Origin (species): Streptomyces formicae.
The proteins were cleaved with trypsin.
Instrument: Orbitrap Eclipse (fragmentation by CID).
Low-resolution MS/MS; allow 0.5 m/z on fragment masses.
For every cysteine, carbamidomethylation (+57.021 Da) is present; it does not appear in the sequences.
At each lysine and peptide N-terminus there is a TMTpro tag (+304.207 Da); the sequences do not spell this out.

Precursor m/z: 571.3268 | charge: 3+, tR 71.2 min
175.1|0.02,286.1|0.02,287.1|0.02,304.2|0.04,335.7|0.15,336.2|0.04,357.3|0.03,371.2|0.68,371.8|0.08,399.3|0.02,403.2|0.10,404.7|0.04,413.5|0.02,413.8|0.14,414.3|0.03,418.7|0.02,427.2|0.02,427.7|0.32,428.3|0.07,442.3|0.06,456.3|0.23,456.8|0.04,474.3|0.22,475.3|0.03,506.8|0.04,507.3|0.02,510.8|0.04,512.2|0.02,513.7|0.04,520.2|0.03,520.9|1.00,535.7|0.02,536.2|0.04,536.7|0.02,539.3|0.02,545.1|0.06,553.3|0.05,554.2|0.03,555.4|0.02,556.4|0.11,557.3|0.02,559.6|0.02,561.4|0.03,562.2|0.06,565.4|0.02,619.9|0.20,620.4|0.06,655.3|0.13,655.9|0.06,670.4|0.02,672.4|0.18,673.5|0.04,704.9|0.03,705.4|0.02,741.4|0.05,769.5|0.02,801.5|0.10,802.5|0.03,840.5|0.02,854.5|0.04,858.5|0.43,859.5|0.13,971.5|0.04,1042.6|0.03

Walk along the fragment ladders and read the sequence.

The neutral mass calculated from the precursor m/z 571.3268 and charge 3+ is 1710.959 Da.

The y ladder begins at 19.018 (water plus a proton) and is read from the C-terminus:
y1 175.1: +156.1 = R
y2 304.2: +129.1 = E
y3 403.2: +99.0 = V
y4 474.3: +71.1 = A
y6 672.4: +198.1 = possibly P + T, or V + V
y7 801.5: +129.1 = E
y8 858.5: +57.0 = G
y9 971.5: +113.0 = L/I
y10 1042.6: +71.1 = A
The gap from the last y ion to the whole peptide (MH+) is 669.4, which corresponds to an unassigned stretch

b series, N-terminal end first, starting from the mass of a proton (1.007):
b1 442.3: +441.3 = H with the terminal +304.21
b3 670.4: +228.1 = possibly D + L/I, or E + V, or M + P, or N + N
b4 741.4: +71.0 = A
b5 854.5: +113.1 = L/I

These singly charged ions give only part of the sequence: H[gap 228.1]ALGE[gap 198.1]AVER. Mass does not tell L from I, so L stands for either.

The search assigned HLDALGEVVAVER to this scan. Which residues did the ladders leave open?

228.1 Da is LD, whose residues add up to 228.111.
198.1 Da is VV, whose residues add up to 198.137.
Peptide mass: 1710.959 Da (calculated).

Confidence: secure
Peak assignments:
y1	175.1
y2	304.2
y3	403.2
y4	474.3
y6	672.4
y7	801.5
y8	858.5
y9	971.5
y10	1042.6
b1	442.3
b3	670.4
b3^2	335.7
b4	741.4
b4^2	371.2
b5	854.5
b5^2	427.7
b7^2	520.9
b9^2	619.9
b10^2	655.3
b11^2	704.9
b12^2	769.5
y2-18	286.1
y5-17	556.4
a1	414.3
b6^2 or y4-18	456.3
y4+i	475.3
y5-17+i	557.3
y6+i	673.5
y7+i	802.5
y8+i	859.5